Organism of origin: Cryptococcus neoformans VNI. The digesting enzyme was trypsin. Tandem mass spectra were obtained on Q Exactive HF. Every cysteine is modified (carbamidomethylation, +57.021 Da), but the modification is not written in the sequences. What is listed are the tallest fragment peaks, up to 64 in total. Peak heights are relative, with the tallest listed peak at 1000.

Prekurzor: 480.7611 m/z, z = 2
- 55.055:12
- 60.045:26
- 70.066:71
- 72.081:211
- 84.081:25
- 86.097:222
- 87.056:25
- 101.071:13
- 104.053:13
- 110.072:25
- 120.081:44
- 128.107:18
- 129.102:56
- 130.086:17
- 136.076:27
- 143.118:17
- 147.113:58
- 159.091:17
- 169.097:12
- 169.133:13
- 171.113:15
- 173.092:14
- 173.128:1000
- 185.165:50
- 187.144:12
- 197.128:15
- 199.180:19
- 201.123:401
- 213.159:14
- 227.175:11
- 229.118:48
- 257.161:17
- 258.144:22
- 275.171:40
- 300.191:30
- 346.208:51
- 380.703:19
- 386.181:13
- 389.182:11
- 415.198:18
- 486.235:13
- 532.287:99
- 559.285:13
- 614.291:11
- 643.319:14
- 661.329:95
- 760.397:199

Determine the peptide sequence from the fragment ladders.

With a charge of 2+, the precursor at m/z 480.7611 amounts to 959.508 Da as a neutral molecule.

The y-ion series, read from the C-terminus, with a start of 19.018 (water plus a proton):
y1 147.113: +128.095 = K
y2 275.171: +128.058 = Q
y3 346.208: +71.037 = A
y4 532.287: +186.079 = W
y5 661.329: +129.042 = E
y6 760.397: +99.068 = V
Taking the last y ion from MH+ leaves 200.12 = a mass that would fit L/I + S, or T + V

b series, read from the N-terminus, starting from a proton (1.007):
b2 201.123: +200.116 = a mass that would fit L/I + S, or T + V
b3 300.191: +99.068 = V

Partial sequence: <200.116>VEWAQK.

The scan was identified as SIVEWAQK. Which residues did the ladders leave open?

The gap of 200.116 is SI, calculated 200.116.
Whole peptide: calculated 959.508 Da, measured 959.508.

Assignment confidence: very strong, 99%
Peak assignments: y1 = 147.113, y2 = 275.171, y3 = 346.208, y4 = 532.287, y5 = 661.329, y6 = 760.397, y6^2+ = 380.703, b2 = 201.123, b3 = 300.191, y1-H2O = 129.102, y1-NH3 = 130.086, y2-H2O = 257.161, y2-NH3 = 258.144, y5-H2O = 643.319, a1 = 60.045, a2 = 173.128, int(IV-CO) = 185.165, int(IV) = 213.159, int(VE) = 229.118, int(WAQ) = 386.181, int(VEW) = 415.198, int(VEWA) = 486.235, V immonium = 72.081, K-NH3 immonium = 84.081, L/I immonium = 86.097, Q immonium = 101.071, W immonium = 159.091